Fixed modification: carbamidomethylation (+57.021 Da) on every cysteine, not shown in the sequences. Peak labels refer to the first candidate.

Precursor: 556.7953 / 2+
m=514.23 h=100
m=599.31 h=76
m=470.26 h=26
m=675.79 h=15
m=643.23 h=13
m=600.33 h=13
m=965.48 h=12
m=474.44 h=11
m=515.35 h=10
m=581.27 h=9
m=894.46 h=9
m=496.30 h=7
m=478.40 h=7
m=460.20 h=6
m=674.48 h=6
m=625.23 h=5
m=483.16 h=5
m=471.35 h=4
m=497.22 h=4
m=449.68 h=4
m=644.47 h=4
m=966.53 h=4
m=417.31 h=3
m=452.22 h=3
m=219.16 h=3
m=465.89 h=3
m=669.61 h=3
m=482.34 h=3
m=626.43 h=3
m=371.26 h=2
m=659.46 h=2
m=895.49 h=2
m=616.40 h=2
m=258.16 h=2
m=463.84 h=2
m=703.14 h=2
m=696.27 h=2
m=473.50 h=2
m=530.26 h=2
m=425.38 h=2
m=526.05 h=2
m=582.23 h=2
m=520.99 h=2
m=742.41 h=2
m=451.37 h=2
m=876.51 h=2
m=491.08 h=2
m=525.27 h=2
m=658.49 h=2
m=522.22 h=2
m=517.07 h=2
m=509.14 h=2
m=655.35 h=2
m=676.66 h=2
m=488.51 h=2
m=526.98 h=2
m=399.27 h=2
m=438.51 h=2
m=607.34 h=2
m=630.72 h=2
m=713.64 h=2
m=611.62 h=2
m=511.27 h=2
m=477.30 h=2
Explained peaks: {"y2": 219.16, "b2": 258.16, "b3": 371.26, "y4": 417.31, "b4-H2O": 452.22, "b4": 470.26, "b4 isotope": 471.35, "b9-H2O 2+": 474.44, "y5-H2O": 496.30, "y5": 514.23, "y5 isotope": 515.35, "b5-H2O": 581.27, "b5": 599.31, "b5 isotope": 600.33, "y6-H2O": 625.23, "y6": 643.23, "b6": 696.27, "y7": 742.41, "b8-H2O": 876.51, "b8": 894.46, "b8 isotope": 895.49, "b9": 965.48}
First choice: KELVEPPTAE (very strong)
Modifications: none
Formula: C49H81N11O18
Calculated monoisotopic mass: 1111.5761 Da
Bond coverage: 7 of 9
Source protein: Upstream activation factor subunit spp27 (spp27, O74503)
Species: Schizosaccharomyces pombe

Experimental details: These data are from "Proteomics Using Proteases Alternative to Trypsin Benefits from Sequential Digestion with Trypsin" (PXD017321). Biological source: Schizosaccharomyces pombe OY26. Recorded for this sample: strain: oy26; material: whole cell lysate; extract: in-gel digest with GluC. Digestion protease: Glu-C. Peptides were fragmented with CID and the spectra were recorded on LTQ Orbitrap Elite. MS2 resolution: low (0.5 m/z tolerance).